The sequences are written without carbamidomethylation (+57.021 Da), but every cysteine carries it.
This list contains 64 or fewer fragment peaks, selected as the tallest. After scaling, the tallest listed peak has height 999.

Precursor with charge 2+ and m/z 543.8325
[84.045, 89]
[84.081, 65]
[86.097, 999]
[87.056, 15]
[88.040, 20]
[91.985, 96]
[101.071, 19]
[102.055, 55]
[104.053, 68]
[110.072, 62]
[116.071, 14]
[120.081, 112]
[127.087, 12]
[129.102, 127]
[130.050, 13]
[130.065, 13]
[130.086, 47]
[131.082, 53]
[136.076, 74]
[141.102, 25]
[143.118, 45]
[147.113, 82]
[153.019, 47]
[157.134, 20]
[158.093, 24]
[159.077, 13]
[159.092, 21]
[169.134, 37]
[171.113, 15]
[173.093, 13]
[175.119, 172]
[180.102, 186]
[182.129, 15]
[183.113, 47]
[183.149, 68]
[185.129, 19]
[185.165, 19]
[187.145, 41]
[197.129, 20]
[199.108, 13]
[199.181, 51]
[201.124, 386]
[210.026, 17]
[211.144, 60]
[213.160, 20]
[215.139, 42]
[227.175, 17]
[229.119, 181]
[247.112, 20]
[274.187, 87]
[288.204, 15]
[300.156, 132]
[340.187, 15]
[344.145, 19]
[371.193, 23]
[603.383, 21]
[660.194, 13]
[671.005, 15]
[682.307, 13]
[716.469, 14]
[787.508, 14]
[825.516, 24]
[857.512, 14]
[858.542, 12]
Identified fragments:
175.12: y(1) +R
288.20: y(2) +L
603.38: y(5) +LTT
716.47: y(6) +I
787.51: y(7) +A
858.54: y(8) +A
229.12: b(2) +DL
300.16: b(3) +A
371.19: b(4) +A
158.09: y(1)-NH3
88.04: a(1)
201.12: a(2)
157.13: internal-LA-CO
185.13: internal-LA
187.15: internal-LT-CO
197.13: internal-LT-H2O
199.18: internal-IL-CO
215.14: internal-LT
227.18: internal-IL
86.10: imm. L/I
Interpretation: DLAAILTTLR
Match probability: 0.99
Mods: none
Error: +5.5 ppm
Bond coverage: 6 of 9
Observed mass: 1085.650 Da
Order taken from the database: D1-L2, L6-T8

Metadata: Sampled organism(s): Vibrio anguillarum. The enzyme used for digestion was trypsin. Instrument: Q Exactive; fragmentation: HCD.